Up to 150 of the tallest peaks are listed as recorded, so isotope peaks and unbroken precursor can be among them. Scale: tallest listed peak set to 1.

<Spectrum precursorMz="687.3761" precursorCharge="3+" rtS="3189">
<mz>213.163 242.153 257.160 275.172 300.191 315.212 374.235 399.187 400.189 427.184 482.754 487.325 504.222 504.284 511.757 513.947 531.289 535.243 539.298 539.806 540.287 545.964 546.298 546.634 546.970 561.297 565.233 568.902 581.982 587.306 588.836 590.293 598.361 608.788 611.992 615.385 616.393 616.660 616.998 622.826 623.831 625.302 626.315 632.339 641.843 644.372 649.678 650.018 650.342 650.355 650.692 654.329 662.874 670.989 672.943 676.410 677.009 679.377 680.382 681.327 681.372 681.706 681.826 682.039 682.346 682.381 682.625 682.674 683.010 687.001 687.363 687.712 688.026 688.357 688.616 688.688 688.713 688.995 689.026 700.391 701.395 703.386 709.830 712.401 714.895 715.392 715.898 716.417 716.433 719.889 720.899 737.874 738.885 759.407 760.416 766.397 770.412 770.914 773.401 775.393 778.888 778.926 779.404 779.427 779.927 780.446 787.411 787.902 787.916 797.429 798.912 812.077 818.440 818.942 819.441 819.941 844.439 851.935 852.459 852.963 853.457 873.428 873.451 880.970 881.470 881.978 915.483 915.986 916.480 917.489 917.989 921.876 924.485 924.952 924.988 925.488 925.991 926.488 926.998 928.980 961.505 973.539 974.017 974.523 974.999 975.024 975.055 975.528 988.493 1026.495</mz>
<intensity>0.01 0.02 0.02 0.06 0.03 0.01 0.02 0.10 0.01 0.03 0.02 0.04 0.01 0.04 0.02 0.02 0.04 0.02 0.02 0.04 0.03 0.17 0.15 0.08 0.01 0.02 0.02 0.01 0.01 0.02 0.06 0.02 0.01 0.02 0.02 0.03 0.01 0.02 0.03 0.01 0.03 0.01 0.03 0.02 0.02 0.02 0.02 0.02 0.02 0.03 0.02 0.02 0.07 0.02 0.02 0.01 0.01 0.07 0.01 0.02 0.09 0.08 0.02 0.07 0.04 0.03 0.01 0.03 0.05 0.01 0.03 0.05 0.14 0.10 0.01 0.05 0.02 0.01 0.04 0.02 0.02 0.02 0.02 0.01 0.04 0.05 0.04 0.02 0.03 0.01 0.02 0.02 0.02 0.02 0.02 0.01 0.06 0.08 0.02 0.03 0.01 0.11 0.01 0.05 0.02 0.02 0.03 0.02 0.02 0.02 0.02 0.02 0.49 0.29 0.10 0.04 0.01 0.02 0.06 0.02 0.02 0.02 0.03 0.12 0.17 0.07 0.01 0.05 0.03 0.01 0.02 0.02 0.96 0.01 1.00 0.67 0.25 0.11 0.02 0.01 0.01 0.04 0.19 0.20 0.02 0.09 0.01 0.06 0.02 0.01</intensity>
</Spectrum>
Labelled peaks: 213.163 b2 | 242.153 internal QL | 257.160 y2-18 | 275.172 y2 | 300.191 b3 | 487.325 y4 | 504.284 b5 | 598.361 y5-17 | 615.385 y5 | 616.393 y5 iso1 | 616.660 y16(3+) | 616.998 y16(3+) iso1 | 632.339 b6 | 679.377 y11(2+) | 681.372 precursor-18(3+) | 681.706 precursor-18(3+) iso1 | 682.039 precursor-18(3+) iso2 | 703.386 b7 | 714.895 y12(2+) | 715.392 y12(2+) iso1 | 715.898 y12(2+) iso2 | 716.433 y6 | 770.412 y13-17(2+) | 770.914 y13-17(2+) iso1 | 778.888 b14-17(2+) | 778.926 y13(2+) | 779.427 y13(2+) iso1 | 779.927 y13(2+) iso2 | 787.411 b14(2+) | 787.916 b14(2+) iso1 | 852.459 y14(2+) | 852.963 y14(2+) iso1 | 880.970 y15(2+) | 881.470 y15(2+) iso1 | 881.978 y15(2+) iso2 | 915.483 y16-18(2+) | 924.485 y16(2+) | 924.988 y16(2+) iso1 | 925.488 y16(2+) iso2 | 925.991 y16(2+) iso3 | 973.539 y8 | 974.017 y17(2+) | 974.523 y17(2+) iso1 | 975.024 y17(2+) iso2 | 975.528 y17(2+) iso3
Leading candidate: IVSGFQALRDEQTQLVQK
How sure: 99%
Competing matches: -
Modified residues: none
Error: +0.1 ppm
Share of listed intensity explained: 57%
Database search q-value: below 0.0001
Observed mass: 2059.106 Da

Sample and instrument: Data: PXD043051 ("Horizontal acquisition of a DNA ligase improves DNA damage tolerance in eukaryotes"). The sample material stems from Adineta vaga. Sample details: material: whole animal soluble protein extract. For digestion, trypsin was used. The peptides were measured on timsTOF Pro.